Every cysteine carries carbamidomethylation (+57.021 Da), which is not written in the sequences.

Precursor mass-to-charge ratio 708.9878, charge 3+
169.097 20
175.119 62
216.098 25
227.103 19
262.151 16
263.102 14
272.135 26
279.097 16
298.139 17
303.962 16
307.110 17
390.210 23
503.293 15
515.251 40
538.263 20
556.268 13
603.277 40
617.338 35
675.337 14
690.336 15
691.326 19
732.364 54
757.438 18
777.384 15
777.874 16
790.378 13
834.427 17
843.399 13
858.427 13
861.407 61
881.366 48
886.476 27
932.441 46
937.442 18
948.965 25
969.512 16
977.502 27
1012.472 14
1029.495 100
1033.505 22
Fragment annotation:
y1 175.119
y2 262.151
y3 390.210
y4 503.293
y5 617.338
y6 732.364
y7 861.407
y8 932.441
y9 1029.495
y9++ 515.251
b2 216.098
b6 556.268
y7-H2O 843.399
b6-H2O 538.263
internal-PA 169.097
internal-FD 263.102
internal-DY 279.097
internal-PAE 298.139
internal-PGSVFD 603.277
Leading candidate: TNPGSVFDYDPAEDNIQSR
Match probability: 0.99
Competing matches: nothing close
Modified residues: none
Theoretical neutral mass: 2123.9396 Da
Intensity explained: 60%
Cleavages seen: 11 of 18

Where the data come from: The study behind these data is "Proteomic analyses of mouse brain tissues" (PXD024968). Material from Mus musculus was analysed. The protease here was trypsin. Fragmentation was carried out by HCD, with Q Exactive HF as the instrument.